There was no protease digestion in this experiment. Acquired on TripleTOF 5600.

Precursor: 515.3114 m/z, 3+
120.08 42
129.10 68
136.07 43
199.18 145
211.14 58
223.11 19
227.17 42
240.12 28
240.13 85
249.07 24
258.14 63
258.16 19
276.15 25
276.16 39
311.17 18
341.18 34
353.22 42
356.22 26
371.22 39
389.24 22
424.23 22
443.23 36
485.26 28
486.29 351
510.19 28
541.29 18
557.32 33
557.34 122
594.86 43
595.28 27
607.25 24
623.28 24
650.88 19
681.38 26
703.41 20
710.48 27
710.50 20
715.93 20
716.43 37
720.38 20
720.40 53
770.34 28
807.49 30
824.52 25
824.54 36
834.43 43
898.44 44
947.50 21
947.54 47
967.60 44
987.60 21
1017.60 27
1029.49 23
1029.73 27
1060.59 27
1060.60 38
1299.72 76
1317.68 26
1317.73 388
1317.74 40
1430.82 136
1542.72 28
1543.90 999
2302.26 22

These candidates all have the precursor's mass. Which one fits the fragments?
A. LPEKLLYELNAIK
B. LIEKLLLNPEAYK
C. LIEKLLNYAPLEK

Option: C; peptide: LIEKLLNYAPLEK. Looking at matched b and y ions, we get 3 for A, 10 for B and 17 for C.

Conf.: 0.99
Peaks accounted for:
- 276.16: y2
- 389.24: y3
- 486.29: y4
- 557.34: y5
- 720.40: y6
- 834.43: y7
- 947.54: y8
- 1060.60: y9
- 594.86: y10++
- 1317.74: y11
- 1430.82: y12
- 715.93: y12++
- 227.17: b2
- 356.22: b3
- 710.48: b6
- 824.52: b7
- 987.60: b8
- 129.10: y1-H2O
- 258.14: y2-H2O
- 371.22: y3-H2O
- 1299.72: y11-H2O
- 650.88: y11-NH3++
- 807.49: b7-NH3
- 199.18: a2
- 1543.90: prec
- 136.07: imm(Y)